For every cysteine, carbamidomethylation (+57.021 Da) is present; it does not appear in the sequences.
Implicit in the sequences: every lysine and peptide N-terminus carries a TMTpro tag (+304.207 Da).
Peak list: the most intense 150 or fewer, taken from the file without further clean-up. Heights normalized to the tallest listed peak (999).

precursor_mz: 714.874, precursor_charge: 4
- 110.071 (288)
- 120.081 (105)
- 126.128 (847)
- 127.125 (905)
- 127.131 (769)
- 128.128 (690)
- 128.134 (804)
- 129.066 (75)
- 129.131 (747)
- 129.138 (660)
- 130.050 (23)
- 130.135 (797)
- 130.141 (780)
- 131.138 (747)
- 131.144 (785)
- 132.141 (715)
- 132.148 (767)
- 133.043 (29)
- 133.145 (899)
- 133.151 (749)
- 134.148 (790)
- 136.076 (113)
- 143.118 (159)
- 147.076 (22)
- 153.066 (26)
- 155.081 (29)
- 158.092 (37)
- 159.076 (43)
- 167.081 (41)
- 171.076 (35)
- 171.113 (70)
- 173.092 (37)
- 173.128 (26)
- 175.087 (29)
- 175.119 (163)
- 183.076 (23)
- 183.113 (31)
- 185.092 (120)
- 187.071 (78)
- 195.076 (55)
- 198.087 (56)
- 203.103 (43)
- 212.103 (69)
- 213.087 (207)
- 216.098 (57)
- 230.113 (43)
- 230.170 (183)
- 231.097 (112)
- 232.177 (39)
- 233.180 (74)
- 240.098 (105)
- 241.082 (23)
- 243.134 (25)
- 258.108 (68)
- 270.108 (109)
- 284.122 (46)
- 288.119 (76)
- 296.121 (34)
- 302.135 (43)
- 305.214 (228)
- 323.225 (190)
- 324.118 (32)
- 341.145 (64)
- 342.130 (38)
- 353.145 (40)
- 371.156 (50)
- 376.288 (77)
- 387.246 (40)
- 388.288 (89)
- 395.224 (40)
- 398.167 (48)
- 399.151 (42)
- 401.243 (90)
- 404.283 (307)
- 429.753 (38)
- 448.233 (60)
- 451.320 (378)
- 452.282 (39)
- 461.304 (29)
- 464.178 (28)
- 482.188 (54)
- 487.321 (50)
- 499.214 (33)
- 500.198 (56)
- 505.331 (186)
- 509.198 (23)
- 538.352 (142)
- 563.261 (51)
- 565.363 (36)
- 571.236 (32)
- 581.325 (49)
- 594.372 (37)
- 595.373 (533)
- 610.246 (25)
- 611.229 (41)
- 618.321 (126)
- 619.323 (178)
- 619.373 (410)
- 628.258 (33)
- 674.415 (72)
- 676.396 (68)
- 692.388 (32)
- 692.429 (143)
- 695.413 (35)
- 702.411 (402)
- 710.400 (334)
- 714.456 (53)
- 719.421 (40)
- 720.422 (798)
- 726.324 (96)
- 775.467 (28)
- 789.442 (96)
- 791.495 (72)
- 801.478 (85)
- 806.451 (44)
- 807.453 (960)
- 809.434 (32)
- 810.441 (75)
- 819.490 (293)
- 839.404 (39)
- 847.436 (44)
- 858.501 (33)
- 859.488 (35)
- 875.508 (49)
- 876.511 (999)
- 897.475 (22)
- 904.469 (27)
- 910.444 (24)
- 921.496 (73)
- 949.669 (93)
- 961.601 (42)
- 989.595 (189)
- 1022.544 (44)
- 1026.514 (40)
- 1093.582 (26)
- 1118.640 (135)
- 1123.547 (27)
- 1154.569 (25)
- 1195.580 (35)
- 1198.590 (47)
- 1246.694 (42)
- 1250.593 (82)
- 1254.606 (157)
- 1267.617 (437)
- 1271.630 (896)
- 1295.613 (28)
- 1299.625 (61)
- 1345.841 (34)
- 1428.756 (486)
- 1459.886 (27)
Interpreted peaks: 451.320 (y1) | 538.352 (y2) | 595.373 (y3) | 710.400 (y4) | 807.453 (y5) | 921.496 (y6) | 1022.544 (y7) | 1093.582 (y8) | 404.283 (b1) | 505.331 (b2) | 619.373 (b3) | 720.422 (b4) | 819.490 (b5) | 876.511 (b6) | 989.595 (b7) | 1118.640 (b8) | 1246.694 (b9) | 692.388 (y4-H2O) | 789.442 (y5-H2O) | 395.224 (y5-H2O^2) | 904.469 (y6-NH3) | 487.321 (b2-H2O) | 702.411 (b4-H2O) | 801.478 (b5-H2O) | 858.501 (b6-H2O) | 859.488 (b6-NH3) | 376.288 (a1) | 692.429 (a4) | 791.495 (a5) | 961.601 (a7) | 143.118 (internal GI-CO) | 155.081 (internal AT-H2O) | 159.076 (internal TG) | 171.113 (internal GI) | 173.092 (internal AT) | 185.092 (internal PD-CO) | 187.071 (internal GE) | 198.087 (internal TN-H2O) | 203.103 (internal ET-CO) | 212.103 (internal NP) | 213.087 (internal PD) | 216.098 (internal TN) | 230.113 (internal QT) | 231.097 (internal ET) | 240.098 (internal EQ-H2O) | 243.134 (internal IE) | 258.108 (internal EQ) | 270.108 (internal PDG) | 284.122 (internal TEA-H2O) | 288.119 (internal TGE) | 302.135 (internal TEA) | 305.214 (whole tag) | 126.128 (reporter) | 127.125 (reporter) | 127.131 (reporter) | 128.128 (reporter) | 128.134 (reporter) | 129.131 (reporter) | 129.138 (reporter) | 130.135 (reporter) | 130.141 (reporter) | 131.138 (reporter) | 131.144 (reporter) | 132.141 (reporter) | 132.148 (reporter) | 133.145 (reporter) | 133.151 (reporter) | 134.148 (reporter)
What it could be:
#1 VTNTVGIEQTGETEATNPDGSK	99%
Mods: only the fixed ones; Chemical formula: C107[13C]14H200N28[15N]4O46; Backbone bonds with an ion: 17 of 21; Precursor neutral mass: 2855.467 Da; Order not fixed by the main ion series: T10-E14

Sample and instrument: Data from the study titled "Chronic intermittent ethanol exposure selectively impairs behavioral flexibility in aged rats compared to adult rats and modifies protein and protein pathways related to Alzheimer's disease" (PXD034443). The sample was taken from Rattus norvegicus. Sample conditions: material: hippocampus; time: young adult (8 weeks old at start); tmt mix: ethanol gavage and water gavage rats; fraction: 16. The peptides come from proteins digested with trypsin. Mass spectrometer used: Q Exactive HF.